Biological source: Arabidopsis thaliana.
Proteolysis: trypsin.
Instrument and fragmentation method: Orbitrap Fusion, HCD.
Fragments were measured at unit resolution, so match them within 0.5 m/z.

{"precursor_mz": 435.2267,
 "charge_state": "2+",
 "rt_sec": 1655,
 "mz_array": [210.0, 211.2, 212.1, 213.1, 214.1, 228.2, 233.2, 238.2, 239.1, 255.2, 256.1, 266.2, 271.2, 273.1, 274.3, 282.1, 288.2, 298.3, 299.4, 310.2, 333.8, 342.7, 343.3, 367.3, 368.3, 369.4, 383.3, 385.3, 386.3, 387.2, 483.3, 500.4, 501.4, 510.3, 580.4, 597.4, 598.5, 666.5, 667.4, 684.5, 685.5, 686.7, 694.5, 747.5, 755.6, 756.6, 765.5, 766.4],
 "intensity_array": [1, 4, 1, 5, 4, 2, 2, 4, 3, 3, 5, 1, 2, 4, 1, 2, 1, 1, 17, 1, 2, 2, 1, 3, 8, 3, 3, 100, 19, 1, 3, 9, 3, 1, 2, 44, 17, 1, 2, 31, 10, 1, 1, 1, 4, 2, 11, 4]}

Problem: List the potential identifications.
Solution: NASPDPLR
Chance of being right: 99%

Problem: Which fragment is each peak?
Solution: y3 385.3; y4 500.4; y5 597.4; y5 2+ 299.4; y6 684.5; y7 755.6; b3 273.1; y3-H2O 367.3; y3-NH3 368.3; y4-NH3 483.3; b3-H2O 255.2; b3-NH3 256.1; y3 isotope 386.3; y4 isotope 501.4; y5 isotope 598.5; y6 isotope 685.5; y7 isotope 756.6